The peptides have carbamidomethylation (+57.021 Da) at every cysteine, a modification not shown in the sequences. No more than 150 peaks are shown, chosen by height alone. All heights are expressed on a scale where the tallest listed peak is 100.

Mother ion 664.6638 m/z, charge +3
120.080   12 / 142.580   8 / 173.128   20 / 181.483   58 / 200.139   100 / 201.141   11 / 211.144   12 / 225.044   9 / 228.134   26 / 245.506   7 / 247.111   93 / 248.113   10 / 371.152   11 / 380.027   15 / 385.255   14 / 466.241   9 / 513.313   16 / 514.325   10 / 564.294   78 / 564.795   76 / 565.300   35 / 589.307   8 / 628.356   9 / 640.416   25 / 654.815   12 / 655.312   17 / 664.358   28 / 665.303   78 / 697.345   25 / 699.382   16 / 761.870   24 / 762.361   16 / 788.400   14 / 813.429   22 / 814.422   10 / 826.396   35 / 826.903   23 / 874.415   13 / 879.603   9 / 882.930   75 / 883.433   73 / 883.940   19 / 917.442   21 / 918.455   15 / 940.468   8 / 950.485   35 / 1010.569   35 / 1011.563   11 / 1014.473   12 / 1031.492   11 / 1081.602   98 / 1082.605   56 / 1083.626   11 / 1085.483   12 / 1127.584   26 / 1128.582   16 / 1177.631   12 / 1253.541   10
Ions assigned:
- 200.139: a2
- 201.141: a2 M+1
- 228.134: b2
- 385.255: y3
- 513.313: y4
- 589.307: y10^2+
- 697.345: y12^2+
- 699.382: y6
- 761.870: y13^2+
- 813.429: y7
- 826.396: y14^2+
- 826.903: y14^2+ M+1
- 874.415: y15-17^2+
- 882.930: y15^2+
- 883.433: y15^2+ M+1
- 883.940: y15^2+ M+2
- 950.485: y8
- 1177.631: y10
Interpretation: NILEESENLHNADQPLR, confident
Modifications: none | Formula: C83H134N26O31 | Calculated mass: 1990.9708 Da | Share of listed intensity explained: 35% | Bonds covered: 10 of 16 | Neutral mass: 1990.970 Da | Specificity: one end was not made by the enzyme

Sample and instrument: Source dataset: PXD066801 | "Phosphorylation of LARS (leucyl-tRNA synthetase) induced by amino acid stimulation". Sample organism: Homo sapiens. Recorded for this sample: strain: HEK293T; material: cells; genotype: overexpression of FLAG-tagged LARS; extract: anti-FLAG affinity purification, in-gel digest of LARS band. Digestion enzyme: trypsin. Instrument for these spectra: Orbitrap Eclipse.